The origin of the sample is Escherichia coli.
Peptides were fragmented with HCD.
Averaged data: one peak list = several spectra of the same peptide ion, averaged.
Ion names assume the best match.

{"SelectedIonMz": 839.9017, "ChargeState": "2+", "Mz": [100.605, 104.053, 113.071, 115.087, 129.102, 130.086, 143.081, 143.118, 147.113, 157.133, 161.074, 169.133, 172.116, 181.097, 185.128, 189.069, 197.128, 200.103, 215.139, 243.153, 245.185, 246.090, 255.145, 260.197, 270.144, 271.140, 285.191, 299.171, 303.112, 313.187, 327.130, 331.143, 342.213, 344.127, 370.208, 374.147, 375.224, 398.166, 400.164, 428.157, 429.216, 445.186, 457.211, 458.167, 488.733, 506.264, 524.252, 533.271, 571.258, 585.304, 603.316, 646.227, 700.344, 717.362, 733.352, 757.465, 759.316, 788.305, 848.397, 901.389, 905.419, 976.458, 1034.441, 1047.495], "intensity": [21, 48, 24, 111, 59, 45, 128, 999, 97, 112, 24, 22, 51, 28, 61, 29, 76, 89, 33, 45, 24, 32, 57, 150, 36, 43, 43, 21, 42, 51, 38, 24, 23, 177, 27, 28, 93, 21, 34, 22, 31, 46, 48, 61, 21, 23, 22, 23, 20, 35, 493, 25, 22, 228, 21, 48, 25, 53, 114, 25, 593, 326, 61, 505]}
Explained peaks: 147.113: y_1+ +K, 260.197: y_2+ +L, 375.224: y_3+ +D, 506.264: y_4+ +M, 603.316: y_5+ +P, 717.362: y_6+ +N, 848.397: y_7+ +M, 905.419: y_8+ +G, 976.458: y_9+ +A, 488.733: y_9++, 1047.495: y_10+ +A, 524.252: y_10++, 129.102: y_1-H2O+, 130.086: y_1-NH3+, 585.304: y_5-H2O+, 115.087: internal AA-CO, 143.081: internal AA, 161.074: internal GM-CO, 189.069: internal GM, 200.103: internal AAG, 246.090: internal MN, 299.171: internal VAAG, 303.112: internal GMN, 313.187: internal AVAA, 331.143: internal AAGM, 344.127: internal PMD, 374.147: internal AGMN, 400.164: internal GMNP, 457.211: internal PMDL, 458.167: internal NPMD, 104.053: imm. M
Leading candidate: EGM(+15.99)KAVAAGMNPMDLK (0.99)
Theoretical neutral mass: 1677.7888 Da
Explained intensity: 63%
Bonds covered: 10 of 15